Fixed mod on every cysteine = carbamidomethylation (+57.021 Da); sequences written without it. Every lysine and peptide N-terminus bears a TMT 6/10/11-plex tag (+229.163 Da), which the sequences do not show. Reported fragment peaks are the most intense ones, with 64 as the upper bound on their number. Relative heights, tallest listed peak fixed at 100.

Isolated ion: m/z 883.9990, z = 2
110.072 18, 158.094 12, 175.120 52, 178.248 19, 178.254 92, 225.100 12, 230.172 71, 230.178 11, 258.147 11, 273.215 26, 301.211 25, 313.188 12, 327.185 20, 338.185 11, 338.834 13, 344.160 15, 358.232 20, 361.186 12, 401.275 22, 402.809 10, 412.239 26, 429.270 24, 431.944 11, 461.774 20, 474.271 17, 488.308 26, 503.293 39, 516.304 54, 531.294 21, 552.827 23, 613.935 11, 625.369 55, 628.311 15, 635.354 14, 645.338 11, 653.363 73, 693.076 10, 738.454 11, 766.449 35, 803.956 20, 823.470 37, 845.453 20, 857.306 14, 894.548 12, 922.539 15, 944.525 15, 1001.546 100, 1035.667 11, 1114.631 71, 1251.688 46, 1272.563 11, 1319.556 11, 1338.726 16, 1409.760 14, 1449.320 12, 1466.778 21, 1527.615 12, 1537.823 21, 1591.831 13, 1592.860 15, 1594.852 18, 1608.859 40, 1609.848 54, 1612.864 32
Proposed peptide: AGASHIGVTVNGLGER
Conf.: almost certain, 99%
Molecular formula: C72[13C]4H128N23[15N]O24
Precursor error: +11.1 ppm
Intensity explained: 69%
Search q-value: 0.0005
Measured neutral mass: 1765.983 Da
Residues the ladder does not order: T9-V10, G14-E15
Labelled peaks: 110.072 is imm. H; 158.094 is y1-NH3+; 175.120 is y1+; 225.100 is int(SH); 230.172 is cleaved tag; 258.147 is int(GVT); 273.215 is a1+; 301.211 is b1+; 338.185 is int(SHI); 344.160 is y3-NH3+; 358.232 is b2+; 361.186 is y3+; 401.275 is a3+; 429.270 is b3+; 461.774 is b8++; 474.271 is y4+; 488.308 is a4+; 503.293 is b9-H2O++; 516.304 is b4+; 531.294 is y5+; 552.827 is b10-H2O++; 625.369 is a5+; 628.311 is y6-NH3+; 635.354 is b5-H2O+; 645.338 is y6+; 653.363 is b5+; 738.454 is a6+; 766.449 is b6+; 823.470 is b7+; 845.453 is y8+; 894.548 is a8+; 922.539 is b8+; 944.525 is y9+; 1001.546 is y10+; 1114.631 is y11+; 1251.688 is y12+; 1338.726 is y13+; 1409.760 is y14+; 1466.778 is y15+; 1592.860 is b15+

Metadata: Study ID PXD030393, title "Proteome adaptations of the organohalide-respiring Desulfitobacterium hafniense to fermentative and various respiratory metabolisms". The material is from Desulfitobacterium hafniense DCB-2. Conditions of this sample: strain: DCB-2; material: cells; extract: OFF-Gel peptide fraction; fraction: 09. Peptides were generated by digestion with trypsin. Note that the data were acquired on Orbitrap Fusion Lumos with HCD fragmentation.